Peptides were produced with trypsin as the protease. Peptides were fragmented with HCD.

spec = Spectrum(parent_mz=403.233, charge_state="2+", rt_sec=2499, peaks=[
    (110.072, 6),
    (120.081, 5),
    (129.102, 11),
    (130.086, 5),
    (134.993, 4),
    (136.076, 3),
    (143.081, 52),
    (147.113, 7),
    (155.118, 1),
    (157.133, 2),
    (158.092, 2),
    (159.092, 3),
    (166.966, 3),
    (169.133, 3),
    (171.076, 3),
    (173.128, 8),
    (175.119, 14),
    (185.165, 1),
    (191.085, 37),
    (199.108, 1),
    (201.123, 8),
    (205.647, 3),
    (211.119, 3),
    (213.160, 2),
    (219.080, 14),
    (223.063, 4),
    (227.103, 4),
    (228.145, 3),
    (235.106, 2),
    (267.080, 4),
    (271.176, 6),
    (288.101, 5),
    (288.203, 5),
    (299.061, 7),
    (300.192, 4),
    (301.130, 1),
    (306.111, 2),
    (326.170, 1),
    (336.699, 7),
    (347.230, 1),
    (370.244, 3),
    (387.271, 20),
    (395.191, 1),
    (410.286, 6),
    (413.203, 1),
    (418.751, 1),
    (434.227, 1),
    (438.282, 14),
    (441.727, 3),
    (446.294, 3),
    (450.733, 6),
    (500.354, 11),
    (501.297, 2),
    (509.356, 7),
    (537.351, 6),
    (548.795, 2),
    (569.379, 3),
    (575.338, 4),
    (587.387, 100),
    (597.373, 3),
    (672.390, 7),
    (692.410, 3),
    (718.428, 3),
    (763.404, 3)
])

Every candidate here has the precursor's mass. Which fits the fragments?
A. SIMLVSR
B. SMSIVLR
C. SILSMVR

Pick B, SMSIVLR. Count the b and y ions that match: 3 for A, 8 for B and 3 for C.

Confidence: firm
Ions assigned:
* 175.12 = y1
* 288.20 = y2
* 387.27 = y3
* 500.35 = y4
* 587.39 = y5
* 718.43 = y6
* 219.08 = b2
* 306.11 = b3
* 158.09 = y1-NH3
* 271.18 = y2-NH3
* 370.24 = y3-NH3
* 569.38 = y5-H2O
* 288.10 = b3-H2O
* 191.09 = a2
* 173.13 = internal-SI-CO
* 185.17 = internal-IV-CO
* 201.12 = internal-SI
* 213.16 = internal-IV
* 300.19 = internal-SIV